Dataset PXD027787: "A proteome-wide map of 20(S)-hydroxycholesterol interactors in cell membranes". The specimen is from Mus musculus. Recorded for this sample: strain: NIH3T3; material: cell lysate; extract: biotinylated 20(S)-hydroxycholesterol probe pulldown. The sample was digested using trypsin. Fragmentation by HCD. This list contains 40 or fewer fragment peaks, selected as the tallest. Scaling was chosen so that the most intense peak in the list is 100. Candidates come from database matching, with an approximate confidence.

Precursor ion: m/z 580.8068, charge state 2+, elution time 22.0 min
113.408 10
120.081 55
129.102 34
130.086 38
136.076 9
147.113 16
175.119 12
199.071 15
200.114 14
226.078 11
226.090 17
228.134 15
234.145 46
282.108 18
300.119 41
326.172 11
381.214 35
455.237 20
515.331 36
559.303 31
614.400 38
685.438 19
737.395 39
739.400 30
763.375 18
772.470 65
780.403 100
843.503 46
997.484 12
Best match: [+43.0058]-RPSAPIDFSK, probability 80%; another sequence or form, probability 20%
Observed mass: 1159.599 Da
Identified fragments: b7 = 780.403, immonium F = 120.081, y2 = 234.145, y1-NH3 = 130.086, y3 = 381.214, y1-H2O = 129.102, b4 = 455.237, b7-NH3 = 763.375, y1 = 147.113, b1 = 200.114, b9-NH3 = 997.484, internal PID = 326.172